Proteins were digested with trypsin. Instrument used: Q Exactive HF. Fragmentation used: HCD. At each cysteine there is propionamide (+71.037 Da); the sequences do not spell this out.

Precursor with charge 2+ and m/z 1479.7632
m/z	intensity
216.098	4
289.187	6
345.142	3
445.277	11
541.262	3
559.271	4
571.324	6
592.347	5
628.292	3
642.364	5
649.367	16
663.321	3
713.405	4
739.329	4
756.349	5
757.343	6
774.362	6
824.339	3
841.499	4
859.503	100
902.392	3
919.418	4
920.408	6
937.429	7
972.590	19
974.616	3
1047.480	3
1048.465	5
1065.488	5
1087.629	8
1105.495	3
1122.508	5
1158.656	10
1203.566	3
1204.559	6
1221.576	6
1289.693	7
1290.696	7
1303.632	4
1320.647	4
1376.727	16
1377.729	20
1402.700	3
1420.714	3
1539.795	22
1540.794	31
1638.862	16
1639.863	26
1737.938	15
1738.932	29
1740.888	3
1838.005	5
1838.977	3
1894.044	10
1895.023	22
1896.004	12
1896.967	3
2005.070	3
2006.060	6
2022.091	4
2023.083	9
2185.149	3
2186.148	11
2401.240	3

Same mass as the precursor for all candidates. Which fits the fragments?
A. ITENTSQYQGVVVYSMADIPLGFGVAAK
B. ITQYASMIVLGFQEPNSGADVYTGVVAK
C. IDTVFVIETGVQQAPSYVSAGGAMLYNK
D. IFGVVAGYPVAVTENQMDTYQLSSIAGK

Which one? A, ITENTSQYQGVVVYSMADIPLGFGVAAK. Ion types: b and y; matched: 22 for A, 0 for B, 0 for C and 0 for D.

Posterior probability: 0.99
Peak assignments: 859.503 y9; 1540.794 y15+i; 1738.932 y17+i; 1639.863 y16+i; 1539.795 y15; 1377.729 y14+i; 972.590 y10; 649.367 y7; 1638.862 y16; 1376.727 y14; 1737.938 y17; 445.277 y5; 1158.656 y12; 1087.629 y11; 1290.696 y13+i; 937.429 b8; 1289.693 y13; 289.187 y3; 1221.576 b11; 2006.060 y20-NH3+i; 1204.559 b11-NH3; 920.408 b8-NH3; 757.343 b7-NH3; 571.324 int(PLGFGV); 774.362 b7; 592.347 y6; 756.349 b7-H2O; 1065.488 b9; 1122.508 b10; 1048.465 b9-NH3; 919.418 b8-H2O; 559.271 b5; 1303.632 b12-NH3; 1320.647 b12; 216.098 int(NT); 2022.091 y20; 1203.566 b11-H2O; 1105.495 b10-NH3; 2185.149 y21; 2005.070 y20-NH3; 1047.480 b9-H2O; 628.292 b6-H2O; 345.142 int(TEN); 541.262 b5-H2O; 1402.700 b13-NH3